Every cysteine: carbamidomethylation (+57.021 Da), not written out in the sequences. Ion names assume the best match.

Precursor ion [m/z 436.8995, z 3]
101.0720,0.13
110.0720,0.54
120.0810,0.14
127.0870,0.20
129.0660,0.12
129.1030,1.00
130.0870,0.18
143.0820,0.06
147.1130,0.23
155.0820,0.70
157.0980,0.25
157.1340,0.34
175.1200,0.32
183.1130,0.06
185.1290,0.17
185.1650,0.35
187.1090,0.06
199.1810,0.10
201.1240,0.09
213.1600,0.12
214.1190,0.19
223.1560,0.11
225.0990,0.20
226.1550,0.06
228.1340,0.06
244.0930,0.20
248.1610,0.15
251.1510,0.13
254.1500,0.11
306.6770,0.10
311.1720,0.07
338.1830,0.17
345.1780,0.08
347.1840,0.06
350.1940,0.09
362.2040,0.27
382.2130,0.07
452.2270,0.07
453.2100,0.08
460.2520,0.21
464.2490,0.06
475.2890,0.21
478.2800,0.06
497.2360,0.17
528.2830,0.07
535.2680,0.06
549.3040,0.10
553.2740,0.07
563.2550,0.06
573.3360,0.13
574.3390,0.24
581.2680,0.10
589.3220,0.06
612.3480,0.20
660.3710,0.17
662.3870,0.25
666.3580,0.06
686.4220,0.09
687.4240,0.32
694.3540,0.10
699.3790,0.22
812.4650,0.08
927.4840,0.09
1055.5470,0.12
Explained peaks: Imm-H at 110.0720 | a2 at 127.0870 | y1-H2O at 129.1030 | y1-NH3 at 130.0870 | y1 at 147.1130 | b2 at 155.0820 | internal GVG at 214.1190 | a3 at 226.1550 | internal VGA at 228.1340 | internal GAD at 244.0930 | y2 at 248.1610 | b3 at 254.1500 | y5^2+ at 306.6770 | b4 at 311.1720 | internal LSH at 338.1830 | y3-NH3 at 345.1780 | y6^2+ at 350.1940 | y3 at 362.2040 | b5 at 382.2130 | internal SHIN at 452.2270 | internal DLSH at 453.2100 | y8^2+ at 464.2490 | y4 at 475.2890 | b6 at 497.2360 | y10^2+ at 528.2830 | y5 at 612.3480 | y6 at 699.3790 | y7 at 812.4650 | y8 at 927.4840 | y10 at 1055.5470
Leading candidate: PGVGADLSHINTK
Conf.: 0.99
Modified residues: none
Cleavages seen: 11 of 12
Neutral mass: 1307.677 Da
Cleavage: one end was not made by the enzyme
Order not fixed by the main ion series: P1-G2

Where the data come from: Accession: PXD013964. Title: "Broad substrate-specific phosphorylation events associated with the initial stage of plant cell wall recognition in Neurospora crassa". Organism: Neurospora crassa. The sample: strain: FGSC 2489; genotype: wild type; medium: Vogel's salts, pre-grown on 2% sucrose; treatment: cellobiose; dose: 0.5%; time: 2 minute. Digestion protease: trypsin. The mass spectrometer was Q Exactive.